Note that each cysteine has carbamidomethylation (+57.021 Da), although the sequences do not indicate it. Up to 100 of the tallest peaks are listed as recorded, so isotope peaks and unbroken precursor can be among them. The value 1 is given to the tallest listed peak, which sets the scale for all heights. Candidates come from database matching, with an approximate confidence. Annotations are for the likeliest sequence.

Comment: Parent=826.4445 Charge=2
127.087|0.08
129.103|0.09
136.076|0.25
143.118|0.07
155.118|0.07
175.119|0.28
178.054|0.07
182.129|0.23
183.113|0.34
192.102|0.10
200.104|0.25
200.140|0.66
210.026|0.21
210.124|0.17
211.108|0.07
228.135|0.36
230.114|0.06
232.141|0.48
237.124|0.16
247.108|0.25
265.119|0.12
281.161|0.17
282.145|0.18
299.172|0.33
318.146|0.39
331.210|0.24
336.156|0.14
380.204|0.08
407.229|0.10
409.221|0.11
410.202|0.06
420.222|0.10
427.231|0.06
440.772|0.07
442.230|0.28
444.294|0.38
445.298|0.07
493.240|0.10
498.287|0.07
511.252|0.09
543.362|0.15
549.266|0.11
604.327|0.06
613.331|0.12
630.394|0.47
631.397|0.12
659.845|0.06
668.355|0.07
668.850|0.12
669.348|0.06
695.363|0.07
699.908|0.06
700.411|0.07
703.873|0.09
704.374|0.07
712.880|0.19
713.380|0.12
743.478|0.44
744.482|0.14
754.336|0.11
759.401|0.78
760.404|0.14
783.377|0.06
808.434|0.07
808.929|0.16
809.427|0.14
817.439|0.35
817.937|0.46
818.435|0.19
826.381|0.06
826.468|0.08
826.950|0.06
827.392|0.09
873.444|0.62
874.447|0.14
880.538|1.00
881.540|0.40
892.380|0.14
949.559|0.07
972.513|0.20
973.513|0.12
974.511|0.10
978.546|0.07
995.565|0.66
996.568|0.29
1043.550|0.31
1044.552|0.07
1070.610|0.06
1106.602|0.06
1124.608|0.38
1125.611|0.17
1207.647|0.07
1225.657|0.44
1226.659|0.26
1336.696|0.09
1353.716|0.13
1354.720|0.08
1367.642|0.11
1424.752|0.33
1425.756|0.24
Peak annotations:
175.119	y1+
200.104	internal AQ
200.140	a2+
210.124	b2-H2O+
211.108	b2-NH3+
228.135	b2+
230.114	internal QT
232.141	y2+
281.161	b3-H2O+
282.145	b3-NH3+
299.172	b3+
331.210	y3+
409.221	b4-H2O+
410.202	b4-NH3+
427.231	b4+
440.772	y8++
444.294	y4+
445.298	y4+ isotope
498.287	y9++
511.252	b5-NH3+
543.362	y5+
604.327	y11-H2O++
613.331	y11++
630.394	y6+
631.397	y6+ isotope
668.355	y12-H2O++
668.850	y12-NH3++
669.348	y12-NH3++ isotope
703.873	y13-H2O++
704.374	y13-H2O++ isotope
712.880	y13++
713.380	y13++ isotope
743.478	y7+
744.482	y7+ isotope
754.336	b7-H2O+
817.439	precursor-H2O++
817.937	precursor-NH3++
818.435	precursor-NH3++ isotope
880.538	y8+
881.540	y8+ isotope
892.380	b8-NH3+
978.546	y9-NH3+
995.565	y9+
996.568	y9+ isotope
1106.602	y10-H2O+
1124.608	y10+
1125.611	y10+ isotope
1207.647	y11-H2O+
1225.657	y11+
1226.659	y11+ isotope
1336.696	y12-NH3+
1353.716	y12+
1354.720	y12+ isotope
1424.752	y13+
1425.756	y13+ isotope
Hits:
- QVAQTEN[+0.9840]HLSVLVGR (99%)
Calculated monoisotopic mass: 1650.8689 Da; Precursor mass error: +3.3 ppm; Intensity explained: 64%; Bonds covered: 13 of 14; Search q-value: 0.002; Protein: Outer membrane protein OprM (oprM, A0A0S4KS28); Protein positions: 233-247; Neutral mass: 1650.874 Da; Order not shown by the fragments: Q1-V2

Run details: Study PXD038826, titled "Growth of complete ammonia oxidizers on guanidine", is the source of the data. Sample species: Candidatus Nitrospira inopinata. Protease: trypsin. Instrument and fragmentation method: Q Exactive HF, HCD.